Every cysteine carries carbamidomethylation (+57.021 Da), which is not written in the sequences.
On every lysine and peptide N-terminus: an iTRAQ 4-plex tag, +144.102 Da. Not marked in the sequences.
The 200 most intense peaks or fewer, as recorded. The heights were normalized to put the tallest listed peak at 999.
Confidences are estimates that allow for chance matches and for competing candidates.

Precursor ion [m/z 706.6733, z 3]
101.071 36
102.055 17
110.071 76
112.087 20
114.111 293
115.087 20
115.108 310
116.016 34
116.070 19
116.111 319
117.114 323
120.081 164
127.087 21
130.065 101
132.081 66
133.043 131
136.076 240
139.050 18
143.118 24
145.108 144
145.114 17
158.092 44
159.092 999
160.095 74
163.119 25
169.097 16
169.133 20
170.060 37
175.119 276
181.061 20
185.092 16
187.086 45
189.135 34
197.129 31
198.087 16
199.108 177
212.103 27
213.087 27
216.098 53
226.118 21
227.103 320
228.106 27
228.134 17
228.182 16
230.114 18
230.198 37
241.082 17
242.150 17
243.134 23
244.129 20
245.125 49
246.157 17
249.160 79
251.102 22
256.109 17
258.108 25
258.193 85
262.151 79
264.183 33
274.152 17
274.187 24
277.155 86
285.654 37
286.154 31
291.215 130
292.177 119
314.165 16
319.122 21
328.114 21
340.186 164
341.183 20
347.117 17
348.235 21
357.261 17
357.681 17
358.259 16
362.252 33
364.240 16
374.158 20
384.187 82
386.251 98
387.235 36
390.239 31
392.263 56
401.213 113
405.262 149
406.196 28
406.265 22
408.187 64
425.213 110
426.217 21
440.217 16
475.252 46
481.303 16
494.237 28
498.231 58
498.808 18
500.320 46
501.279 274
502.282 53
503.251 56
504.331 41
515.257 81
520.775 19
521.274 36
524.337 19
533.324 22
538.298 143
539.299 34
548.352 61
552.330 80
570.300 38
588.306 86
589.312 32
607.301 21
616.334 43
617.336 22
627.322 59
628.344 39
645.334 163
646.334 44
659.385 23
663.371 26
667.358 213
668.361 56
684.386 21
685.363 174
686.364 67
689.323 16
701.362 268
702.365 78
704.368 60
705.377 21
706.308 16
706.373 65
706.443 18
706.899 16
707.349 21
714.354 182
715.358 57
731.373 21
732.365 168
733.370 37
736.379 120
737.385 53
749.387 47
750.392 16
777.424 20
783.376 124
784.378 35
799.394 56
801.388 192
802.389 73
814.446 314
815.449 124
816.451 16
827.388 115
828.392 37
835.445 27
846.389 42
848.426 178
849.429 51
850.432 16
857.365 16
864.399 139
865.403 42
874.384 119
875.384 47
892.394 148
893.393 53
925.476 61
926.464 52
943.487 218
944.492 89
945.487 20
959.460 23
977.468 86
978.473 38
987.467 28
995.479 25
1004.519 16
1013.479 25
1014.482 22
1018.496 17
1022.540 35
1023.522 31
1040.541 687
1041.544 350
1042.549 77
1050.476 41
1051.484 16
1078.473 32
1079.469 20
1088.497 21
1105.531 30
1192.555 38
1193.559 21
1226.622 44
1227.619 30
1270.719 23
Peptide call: LQDSGSCWPELYLYSR
Confidence: near certain, 99%
Not ruled out: -
Formula: C92[13C]3H140N23[15N]O29S
Calculated mass: 2117.0010 Da
Share of listed intensity explained: 65%
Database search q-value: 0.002
Neutral mass: 2116.998 Da
Assignments:
mz,ion
101.071,Q immonium
102.055,E immonium
112.087,R-NH3 immonium
114.111,reporter ion
115.108,reporter ion
116.111,reporter ion
117.114,reporter ion
133.043,C(cam) immonium
136.076,Y immonium
145.108,tag ion
158.092,y_1-NH3
159.092,W immonium
160.095,W immonium isotope
175.119,y_1
199.108,internal PE-CO
227.103,internal PE
228.106,internal PE isotope
230.198,a_1
243.134,internal EL
245.125,y_2-NH3
249.160,internal LY-CO
251.102,internal YS
258.193,b_1
262.151,y_2
277.155,internal LY
319.122,internal CW-CO
340.186,internal PEL
347.117,internal CW
358.259,a_2
386.251,b_2
390.239,internal LYL
406.196,internal ELY
408.187,y_3-NH3
425.213,y_3
426.217,y_3 isotope
440.217,internal YLY
501.279,b_3
502.282,b_3 isotope
503.251,internal PELY
520.775,y_8 2+
521.274,y_4-NH3
538.298,y_4
539.299,y_4 isotope
570.300,b_4-H2O
588.306,b_4
589.312,b_4 isotope
616.334,internal PELYL
617.336,a_5
627.322,b_5-H2O
645.334,b_5
646.334,b_5 isotope
701.362,y_5
702.365,y_5 isotope
704.368,a_6
705.377,a_6 isotope
714.354,b_6-H2O
715.358,b_6-H2O isotope
732.365,b_6
733.370,b_6 isotope
814.446,y_6
815.449,y_6 isotope
816.451,y_6 2nd isotope
864.399,a_7
865.403,a_7 isotope
874.384,b_7-H2O
875.384,b_7-H2O isotope
892.394,b_7
893.393,b_7 isotope
925.476,y_7-H2O
926.464,y_7-NH3
943.487,y_7
944.492,y_7 isotope
945.487,y_7 2nd isotope
1022.540,y_8-H2O
1023.522,y_8-NH3
1040.541,y_8
1041.544,y_8 isotope
1042.549,y_8 2nd isotope
1050.476,a_8
1051.484,a_8 isotope
1078.473,b_8
1079.469,b_8 isotope
1226.622,y_9
1227.619,y_9 isotope

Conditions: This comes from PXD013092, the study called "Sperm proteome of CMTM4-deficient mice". Sampled organism(s): Mus musculus. The peptides come from proteins digested with trypsin. Source instrument: Q Exactive.